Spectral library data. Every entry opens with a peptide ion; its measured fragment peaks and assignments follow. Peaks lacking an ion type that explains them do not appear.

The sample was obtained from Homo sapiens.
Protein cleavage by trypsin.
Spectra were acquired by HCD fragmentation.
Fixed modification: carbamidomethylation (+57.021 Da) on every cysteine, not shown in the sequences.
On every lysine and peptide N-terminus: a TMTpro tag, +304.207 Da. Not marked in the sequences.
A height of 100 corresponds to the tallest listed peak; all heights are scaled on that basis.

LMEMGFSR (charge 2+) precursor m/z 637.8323
112.087 <22%> [immonium R-17]
120.081 <95%> [immonium F]
158.092 <36%> [y1-17]
175.119 <100%> [y1]
245.124 <35%> [y2-17]
262.151 <16%> [y2]
305.215 <33%> [cleaved tag]
390.305 <23%> [a1]
418.299 <61%> [b1]
466.240 <18%> [y4]
549.340 <30%> [b2]
580.252 <14%> [y5-17]
597.279 <97%> [y5]
678.382 <72%> [b3]
726.320 <15%> [y6]
809.420 <17%> [b4]
857.363 <39%> [y7]
866.444 <61%> [b5]
Assignment confidence: very high